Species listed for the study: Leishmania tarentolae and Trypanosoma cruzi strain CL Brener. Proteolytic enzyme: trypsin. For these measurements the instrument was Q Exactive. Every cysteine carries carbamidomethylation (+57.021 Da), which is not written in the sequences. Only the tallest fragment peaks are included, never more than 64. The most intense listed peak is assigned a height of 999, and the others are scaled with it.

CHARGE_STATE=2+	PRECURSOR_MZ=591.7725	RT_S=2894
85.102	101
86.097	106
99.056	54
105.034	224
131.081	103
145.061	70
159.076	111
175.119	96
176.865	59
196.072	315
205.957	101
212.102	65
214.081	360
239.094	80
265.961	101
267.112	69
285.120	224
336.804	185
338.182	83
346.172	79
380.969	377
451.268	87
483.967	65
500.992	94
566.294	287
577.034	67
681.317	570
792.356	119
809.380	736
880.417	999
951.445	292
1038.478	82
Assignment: GSSAAQDDLYR
Confidence in the match: very strong
Mods: none | Molecular formula: C48H75N15O20 | Error: -0.7 ppm | Share of listed intensity explained: 68% | Cleavages seen: 9 of 10 | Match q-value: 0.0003 | Precursor neutral mass: 1181.530 Da | Order not fixed by the main ion series: G1-S2
Fragment assignments: 86.097 [immonium L/I]; 131.081 [internal SA-CO]; 145.061 [b2]; 159.076 [internal SA]; 175.119 [y1]; 214.081 [b3-H2O]; 285.120 [b4-H2O]; 338.182 [y2]; 451.268 [y3]; 566.294 [y4]; 681.317 [y5]; 792.356 [y6-NH3]; 809.380 [y6]; 880.417 [y7]; 951.445 [y8]; 1038.478 [y9]